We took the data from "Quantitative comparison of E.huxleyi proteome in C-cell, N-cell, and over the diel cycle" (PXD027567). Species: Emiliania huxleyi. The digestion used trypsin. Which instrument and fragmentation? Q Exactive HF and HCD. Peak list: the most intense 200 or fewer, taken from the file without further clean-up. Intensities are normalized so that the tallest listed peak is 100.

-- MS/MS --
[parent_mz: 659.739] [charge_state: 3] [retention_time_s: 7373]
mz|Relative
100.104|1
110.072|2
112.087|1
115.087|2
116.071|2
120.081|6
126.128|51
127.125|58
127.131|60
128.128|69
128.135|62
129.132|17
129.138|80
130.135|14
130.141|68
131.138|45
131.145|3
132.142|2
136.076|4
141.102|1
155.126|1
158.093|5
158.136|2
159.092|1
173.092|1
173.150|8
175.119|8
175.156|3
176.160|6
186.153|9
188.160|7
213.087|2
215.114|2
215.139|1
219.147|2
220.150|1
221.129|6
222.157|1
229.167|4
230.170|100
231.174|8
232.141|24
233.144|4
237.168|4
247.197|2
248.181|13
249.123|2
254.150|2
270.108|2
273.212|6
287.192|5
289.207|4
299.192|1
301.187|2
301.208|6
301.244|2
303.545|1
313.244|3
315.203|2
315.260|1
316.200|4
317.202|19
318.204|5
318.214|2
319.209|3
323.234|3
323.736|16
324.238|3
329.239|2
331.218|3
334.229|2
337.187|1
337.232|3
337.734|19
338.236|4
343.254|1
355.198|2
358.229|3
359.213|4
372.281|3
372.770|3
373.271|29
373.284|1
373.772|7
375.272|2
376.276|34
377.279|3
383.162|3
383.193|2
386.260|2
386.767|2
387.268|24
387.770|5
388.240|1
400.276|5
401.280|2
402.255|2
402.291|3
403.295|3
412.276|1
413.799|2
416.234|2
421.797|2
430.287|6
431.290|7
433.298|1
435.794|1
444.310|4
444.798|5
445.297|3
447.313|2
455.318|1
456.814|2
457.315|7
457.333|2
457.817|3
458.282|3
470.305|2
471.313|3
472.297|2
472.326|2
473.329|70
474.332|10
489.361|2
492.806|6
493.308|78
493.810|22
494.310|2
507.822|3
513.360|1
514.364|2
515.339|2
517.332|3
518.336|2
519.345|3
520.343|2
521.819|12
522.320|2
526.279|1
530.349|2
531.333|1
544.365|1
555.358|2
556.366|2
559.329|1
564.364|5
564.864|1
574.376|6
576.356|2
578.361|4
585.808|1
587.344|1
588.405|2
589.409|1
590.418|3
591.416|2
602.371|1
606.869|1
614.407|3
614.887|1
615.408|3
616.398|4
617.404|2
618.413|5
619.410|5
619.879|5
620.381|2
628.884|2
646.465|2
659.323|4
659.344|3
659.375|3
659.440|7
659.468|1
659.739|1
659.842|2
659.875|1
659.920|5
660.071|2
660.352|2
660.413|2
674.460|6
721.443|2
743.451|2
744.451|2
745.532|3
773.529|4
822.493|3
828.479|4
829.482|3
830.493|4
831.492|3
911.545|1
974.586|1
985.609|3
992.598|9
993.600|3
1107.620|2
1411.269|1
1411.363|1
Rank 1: [TMT6plex]-SK[TMT6plex]VPN[Deamidated]GITFTPK[TMT6plex] [very strong, 98%]
PTMs: a TMT 6/10/11-plex tag on the N-terminus, a TMT 6/10/11-plex tag on K2, deamidation on N5 and a TMT 6/10/11-plex tag on K12; Share of listed intensity explained: 70%; Backbone bonds with an ion: 11 of 11; Observed mass: 1976.195 Da; Residues whose order the peaks leave open: none
Peak labels:
- 120.081: immonium F
- 126.128: reporter
- 127.125: reporter
- 127.131: reporter
- 128.128: reporter
- 128.135: reporter
- 129.132: reporter
- 129.138: reporter
- 130.135: reporter
- 130.141: reporter
- 131.138: reporter
- 131.145: reporter
- 132.142: reporter iso1
- 213.087: internal-PN[Deamidated]
- 215.139: internal-IT
- 221.129: internal-TF-CO
- 230.170: intact tag
- 231.174: intact tag iso1
- 237.168: y2++
- 249.123: internal-TF
- 270.108: internal-PN[Deamidated]G
- 289.207: a1+
- 317.202: b1+
- 318.204: b1+ iso1
- 337.734: b2++
- 338.236: b2++ iso1
- 376.276: y1+
- 377.279: y1+ iso1
- 383.193: internal-PN[Deamidated]GI
- 387.268: b3++
- 387.770: b3++ iso1
- 435.794: b4++
- 455.318: y2-H2O+
- 457.333: internal-K[TMT6plex]V
- 473.329: y2+
- 474.332: y2+ iso1
- 493.308: b5++
- 493.810: b5++ iso1
- 494.310: b5++ iso2
- 521.819: b6++
- 522.320: b6++ iso1
- 556.366: y3-H2O+
- 574.376: y3+
- 578.361: b7++
- 619.879: b8-H2O++
- 620.381: b8-H2O++ iso1
- 628.884: b8++
- 646.465: a2+
- 659.739: precursor+++
- 674.460: b2+
- 721.443: y4+
- 745.532: a3+
- 773.529: b3+
- 822.493: y5+
- 974.586: y7-H2O+
- 985.609: b5+
- 992.598: y7+
- 993.600: y7+ iso1
- 1107.620: y8+